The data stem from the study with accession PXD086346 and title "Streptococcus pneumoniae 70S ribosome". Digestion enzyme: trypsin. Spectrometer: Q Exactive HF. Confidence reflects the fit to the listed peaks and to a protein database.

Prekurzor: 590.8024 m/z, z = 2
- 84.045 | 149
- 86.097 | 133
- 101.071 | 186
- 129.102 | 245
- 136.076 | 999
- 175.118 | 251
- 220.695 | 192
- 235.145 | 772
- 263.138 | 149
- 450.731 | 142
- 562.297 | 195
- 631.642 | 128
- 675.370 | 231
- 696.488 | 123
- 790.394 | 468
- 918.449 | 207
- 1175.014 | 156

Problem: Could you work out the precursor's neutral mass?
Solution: Mass (neutral) 1179.590 Da, computed as (m/z − 1.00728) × 2.

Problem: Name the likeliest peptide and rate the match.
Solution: YVQDLTQTGR, almost certain

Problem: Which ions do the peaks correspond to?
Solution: 136.076 imm. Y; 235.145 a2; 790.394 y7; 175.118 y1; 675.370 y6; 918.449 y8; 562.297 y5; 101.071 imm. Q; 84.045 imm. Q-17; 263.138 b2; 450.731 y8-18^2; 86.097 imm. L/I

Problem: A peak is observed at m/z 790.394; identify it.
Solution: m/z 790.394 is due to y7, that is, the last 7 residues (DLTQTGR), charge 1+.